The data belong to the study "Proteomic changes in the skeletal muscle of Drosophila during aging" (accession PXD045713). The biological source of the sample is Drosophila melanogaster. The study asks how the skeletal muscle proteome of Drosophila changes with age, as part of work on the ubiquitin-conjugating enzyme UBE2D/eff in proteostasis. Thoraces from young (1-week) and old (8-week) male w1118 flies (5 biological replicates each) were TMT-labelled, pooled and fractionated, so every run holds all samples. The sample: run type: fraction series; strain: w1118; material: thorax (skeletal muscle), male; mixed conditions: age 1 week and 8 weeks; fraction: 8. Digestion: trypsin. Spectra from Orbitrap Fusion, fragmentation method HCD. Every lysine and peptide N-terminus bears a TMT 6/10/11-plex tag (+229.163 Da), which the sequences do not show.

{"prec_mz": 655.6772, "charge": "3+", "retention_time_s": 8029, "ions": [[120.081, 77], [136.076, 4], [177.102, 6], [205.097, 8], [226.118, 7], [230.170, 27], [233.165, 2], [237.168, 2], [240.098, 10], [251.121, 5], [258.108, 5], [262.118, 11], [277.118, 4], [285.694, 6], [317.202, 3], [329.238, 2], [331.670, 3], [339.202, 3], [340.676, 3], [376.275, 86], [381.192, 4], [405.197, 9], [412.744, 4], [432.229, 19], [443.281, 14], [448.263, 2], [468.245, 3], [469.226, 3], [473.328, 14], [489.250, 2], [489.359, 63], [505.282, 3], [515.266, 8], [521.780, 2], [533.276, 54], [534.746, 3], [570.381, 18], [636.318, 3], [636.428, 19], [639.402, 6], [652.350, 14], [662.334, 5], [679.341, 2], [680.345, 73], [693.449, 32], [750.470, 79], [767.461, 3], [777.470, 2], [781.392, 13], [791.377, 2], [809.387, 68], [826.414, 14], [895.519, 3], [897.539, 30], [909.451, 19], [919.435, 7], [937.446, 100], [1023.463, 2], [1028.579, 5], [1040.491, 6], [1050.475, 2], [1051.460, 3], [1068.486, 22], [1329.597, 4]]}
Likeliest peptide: SDTFEQMFGGFLK - 0.99
Modifications: only the fixed ones | Share of listed intensity explained: 85% | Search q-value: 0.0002
Fragment ions: 120.081 (F immonium); 177.102 (int. FG-CO); 205.097 (int. FG); 230.170 (intact tag); 240.098 (int. EQ-H2O); 258.108 (int. EQ); 262.118 (int. FGG); 277.118 (int. FE); 317.202 (b1); 376.275 (y1); 432.229 (b2); 489.359 (y2); 505.282 (a3); 515.266 (b3-H2O); 533.276 (b3); 636.428 (y3); 652.350 (a4); 662.334 (b4-H2O); 680.345 (b4); 693.449 (y4); 750.470 (y5); 781.392 (a5); 791.377 (b5-H2O); 809.387 (b5); 897.539 (y6); 909.451 (a6); 919.435 (b6-H2O); 937.446 (b6); 1028.579 (y7); 1040.491 (a7); 1050.475 (b7-H2O); 1051.460 (b7-NH3); 1068.486 (b7); 1329.597 (b10)